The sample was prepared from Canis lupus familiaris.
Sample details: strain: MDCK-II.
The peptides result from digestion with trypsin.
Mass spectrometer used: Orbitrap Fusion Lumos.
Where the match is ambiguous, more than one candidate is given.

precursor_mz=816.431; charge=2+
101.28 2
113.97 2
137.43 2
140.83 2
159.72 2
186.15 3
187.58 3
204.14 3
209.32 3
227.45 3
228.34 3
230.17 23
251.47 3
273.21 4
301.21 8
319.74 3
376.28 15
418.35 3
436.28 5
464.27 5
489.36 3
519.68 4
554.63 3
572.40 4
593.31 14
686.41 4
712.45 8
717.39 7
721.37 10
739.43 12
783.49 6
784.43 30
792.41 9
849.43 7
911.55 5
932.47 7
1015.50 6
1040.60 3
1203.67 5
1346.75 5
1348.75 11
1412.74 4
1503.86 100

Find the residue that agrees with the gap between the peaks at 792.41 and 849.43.
That is a gap of 57.02, so it matches glycine (G) (residue mass 57.02).

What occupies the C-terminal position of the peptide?
Lysine, symbol K.

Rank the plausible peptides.
(tmt)-AYEQAGM(ox)M(ox)LK(tmt), confident

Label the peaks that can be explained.
230.17 (tag ion) | 273.21 (a1) | 301.21 (b1) | 376.28 (y1) | 436.28 (a2) | 464.27 (b2) | 489.36 (y2) | 572.40 (y3-CH4SO) | 593.31 (b3) | 721.37 (b4) | 784.43 (p-CH4SO²⁺) | 792.41 (b5) | 849.43 (b6) | 932.47 (b7-CH4SO)

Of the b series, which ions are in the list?
b1, b2, b3, b4, b5 and b6.